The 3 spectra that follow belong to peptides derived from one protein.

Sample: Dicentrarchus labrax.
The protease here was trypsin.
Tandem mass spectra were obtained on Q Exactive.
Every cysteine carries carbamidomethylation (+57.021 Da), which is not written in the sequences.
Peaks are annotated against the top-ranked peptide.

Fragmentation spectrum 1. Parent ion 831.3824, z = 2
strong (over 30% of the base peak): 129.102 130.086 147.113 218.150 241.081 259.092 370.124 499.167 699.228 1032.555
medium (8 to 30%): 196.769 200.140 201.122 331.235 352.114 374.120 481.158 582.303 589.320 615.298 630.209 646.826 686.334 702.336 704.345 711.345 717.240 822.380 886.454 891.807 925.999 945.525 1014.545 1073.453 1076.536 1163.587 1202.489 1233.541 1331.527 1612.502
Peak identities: 147.113 is y1 +K | 218.150 is y2 +A | 331.235 is y3 +L | 589.320 is y5 +EE | 704.345 is y6 +D | 945.525 is y8 +LK | 1032.555 is y9 +S | 1163.587 is y10 +M | 582.303 is y10 2+ | 646.826 is y11 2+ +E | 711.345 is y12 2+ +E | 241.081 is b2 +[Gln->pyro-Glu]-QE | 370.124 is b3 +E | 499.167 is b4 +E | 630.209 is b5 +M | 717.240 is b6 +S | 1073.453 is b9 +LKD | 1202.489 is b10 +E | 1331.527 is b11 +E | 129.102 is y1-H2O | 130.086 is y1-NH3 | 200.140 is y2-H2O | 201.122 is y2-NH3 | 686.334 is y6-H2O | 1014.545 is y9-H2O | 702.336 is y12-H2O 2+ | 352.114 is b3-H2O | 481.158 is b4-H2O | 699.228 is b6-H2O | 822.380 is parent-H2O 2+ | 259.092 is int(EE) | 374.120 is int(DEE)
Putative IDs:
- [Gln->pyro-Glu]-QEEEMSLKDEELAK (99%)

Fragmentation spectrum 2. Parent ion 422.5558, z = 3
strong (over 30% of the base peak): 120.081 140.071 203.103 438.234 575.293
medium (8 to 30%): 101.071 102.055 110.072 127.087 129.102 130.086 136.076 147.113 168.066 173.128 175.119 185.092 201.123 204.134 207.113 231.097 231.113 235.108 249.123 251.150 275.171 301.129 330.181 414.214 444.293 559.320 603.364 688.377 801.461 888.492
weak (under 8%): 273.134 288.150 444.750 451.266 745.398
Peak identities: 147.113 is y1 +K | 204.134 is y2 +G | 275.171 is y3 +A | 438.234 is y4 +Y | 575.293 is y5 +H | 288.150 is y5 2+ | 688.377 is y6 +L | 801.461 is y7 +I | 888.492 is y8 +S | 444.750 is y8 2+ | 231.097 is b2 +TE | 129.102 is y1-H2O | 130.086 is y1-NH3 | 203.103 is a2 | 173.128 is int(SI-CO) | 201.123 is int(SI) | 207.113 is int(FS-CO) | 235.108 is int(FS) | 251.150 is int(LH) | 273.134 is int(HY-CO) | 301.129 is int(HY) | 414.214 is int(LHY) | 451.266 is int(SILH) | 102.055 is imm(E) | 110.072 is imm(H) | 120.081 is imm(F) | 136.076 is imm(Y)
Putative IDs:
- TEFSILHYAGK (99%)

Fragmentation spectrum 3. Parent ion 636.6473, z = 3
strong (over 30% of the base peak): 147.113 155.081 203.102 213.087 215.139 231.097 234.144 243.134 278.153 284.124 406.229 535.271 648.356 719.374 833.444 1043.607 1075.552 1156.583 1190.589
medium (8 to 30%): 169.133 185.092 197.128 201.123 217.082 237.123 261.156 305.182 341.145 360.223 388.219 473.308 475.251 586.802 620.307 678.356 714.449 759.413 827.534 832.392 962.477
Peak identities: 147.113 is y1 +K | 234.144 is y2 +S | 305.182 is y3 +A | 406.229 is y4 +T | 535.271 is y5 +E | 648.356 is y6 +I | 962.477 is y9 +EGQ | 1075.552 is y10 +L | 1190.589 is y11 +D | 243.134 is b2 +LE | 388.219 is y4-H2O | 215.139 is a2 | 203.102 is int(ET-CO) | 213.087 is int(ET-H2O) | 217.082 is int(TD) | 231.097 is int(ET)
Putative IDs:
- LETDMKDLEGQIETASK (99%)

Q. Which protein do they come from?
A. Myosin heavy chain 11 (myh11a, A0A8C4HLP8).